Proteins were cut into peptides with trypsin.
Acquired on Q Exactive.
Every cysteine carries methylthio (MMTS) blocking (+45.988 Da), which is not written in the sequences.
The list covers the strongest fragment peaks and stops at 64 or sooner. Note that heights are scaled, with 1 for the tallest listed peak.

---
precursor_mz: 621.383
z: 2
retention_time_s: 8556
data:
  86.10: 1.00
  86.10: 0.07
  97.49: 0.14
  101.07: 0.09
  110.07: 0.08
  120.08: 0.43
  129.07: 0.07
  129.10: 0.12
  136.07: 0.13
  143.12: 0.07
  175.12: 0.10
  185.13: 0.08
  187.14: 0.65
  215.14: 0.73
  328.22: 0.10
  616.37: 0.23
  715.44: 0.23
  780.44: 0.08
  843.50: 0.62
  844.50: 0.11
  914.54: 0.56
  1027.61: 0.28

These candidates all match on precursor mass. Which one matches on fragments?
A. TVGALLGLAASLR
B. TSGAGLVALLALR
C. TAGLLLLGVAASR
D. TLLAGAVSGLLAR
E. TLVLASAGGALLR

D. A count of matched b and y ions gives 1 for A, 1 for B, 1 for C, 8 for D and 3 for E.

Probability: 0.99
Fragment assignments:
ion	m/z
imm(L/I)	86.10
internal AG-CO	101.07
internal AG	129.07
y1	175.12
internal LA	185.13
a2	187.14
b2	215.14
b3	328.22
y6	616.37
y7	715.44
y9	843.50
y10	914.54
y11	1027.61